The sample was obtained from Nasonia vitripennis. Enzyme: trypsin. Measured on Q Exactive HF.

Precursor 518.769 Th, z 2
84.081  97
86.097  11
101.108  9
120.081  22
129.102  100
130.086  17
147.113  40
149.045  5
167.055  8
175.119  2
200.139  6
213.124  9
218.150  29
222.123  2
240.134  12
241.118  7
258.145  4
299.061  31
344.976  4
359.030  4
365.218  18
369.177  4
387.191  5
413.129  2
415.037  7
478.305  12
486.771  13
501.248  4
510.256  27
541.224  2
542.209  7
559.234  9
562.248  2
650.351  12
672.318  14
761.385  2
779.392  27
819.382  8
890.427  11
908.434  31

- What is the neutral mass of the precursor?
  Using (m/z − 1.00728) × 2, the mass is 1035.523 Da.

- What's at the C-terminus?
  K, lysine.

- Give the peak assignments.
  immonium K-NH3 (84.081); immonium L/I (86.097); a1 (101.108); immonium F (120.081); y1-H2O (129.102); y1-NH3 (130.086); y1 (147.113); y2-H2O (200.139); y2 (218.150); b2-H2O (240.134); b2-NH3 (241.118); b2 (258.145); y3 (365.218); b3-H2O (369.177); b3 (387.191); y4 (478.305); p-NH3++ (510.256); b5-H2O (541.224); b5-NH3 (542.209); b5 (559.234); y6 (650.351); b6 (672.318); y7-H2O (761.385); y7 (779.392); b7 (819.382); b8 (890.427); y8 (908.434)

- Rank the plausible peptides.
  KEEGDIFAK, almost certain